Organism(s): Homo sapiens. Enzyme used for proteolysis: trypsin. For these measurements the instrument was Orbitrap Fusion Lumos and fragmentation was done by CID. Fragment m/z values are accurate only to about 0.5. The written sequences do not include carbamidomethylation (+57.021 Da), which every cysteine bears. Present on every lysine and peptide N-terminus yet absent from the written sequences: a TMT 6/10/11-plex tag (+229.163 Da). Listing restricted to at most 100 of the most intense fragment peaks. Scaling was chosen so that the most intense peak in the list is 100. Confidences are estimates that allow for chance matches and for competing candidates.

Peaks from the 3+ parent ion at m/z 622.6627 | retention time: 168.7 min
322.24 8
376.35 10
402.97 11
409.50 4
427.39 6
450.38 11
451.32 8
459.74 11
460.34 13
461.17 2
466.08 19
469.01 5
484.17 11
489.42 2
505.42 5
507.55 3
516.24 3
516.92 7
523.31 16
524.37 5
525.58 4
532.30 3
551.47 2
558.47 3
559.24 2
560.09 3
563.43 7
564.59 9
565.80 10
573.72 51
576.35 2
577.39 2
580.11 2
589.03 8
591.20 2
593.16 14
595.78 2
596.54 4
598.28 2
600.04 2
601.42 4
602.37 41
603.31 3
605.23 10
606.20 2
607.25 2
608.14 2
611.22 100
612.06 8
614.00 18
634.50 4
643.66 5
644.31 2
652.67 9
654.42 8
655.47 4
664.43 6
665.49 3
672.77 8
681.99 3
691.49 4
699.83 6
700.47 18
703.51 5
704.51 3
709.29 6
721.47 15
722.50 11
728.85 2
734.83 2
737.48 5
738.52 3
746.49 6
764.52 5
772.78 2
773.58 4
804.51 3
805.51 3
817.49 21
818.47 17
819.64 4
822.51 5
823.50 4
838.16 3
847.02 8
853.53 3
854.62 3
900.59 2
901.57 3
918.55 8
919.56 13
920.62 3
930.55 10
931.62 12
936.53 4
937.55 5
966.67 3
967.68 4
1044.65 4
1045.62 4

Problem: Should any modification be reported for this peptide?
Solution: No, nothing to report.

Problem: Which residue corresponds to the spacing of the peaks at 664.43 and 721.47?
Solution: Observed 57.04, residue mass 57.02, matched to glycine (G).

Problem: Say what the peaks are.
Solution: {"y2": 322.24, "y4": 563.43, "y5": 664.43, "y6": 721.47, "y7": 822.51, "y8": 936.53, "b4": 654.42, "b5": 817.49, "b6": 930.55, "b7": 1044.65, "b8++": 573.72, "b10++": 652.67, "y7-H2O++": 402.97, "y8-H2O": 918.55, "y8-NH3": 919.56, "b8-H2O++": 564.59, "y3 or b2": 450.38, "b4 iso1": 655.47, "y5 iso1": 665.49, "y8-NH3 iso1": 920.62}

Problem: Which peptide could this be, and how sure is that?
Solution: YGGFYINTGTLQFR, 99%

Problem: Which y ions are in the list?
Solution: y2, y4, y5, y6, y7 and y8.

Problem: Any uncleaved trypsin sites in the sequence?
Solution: No missed cleavages.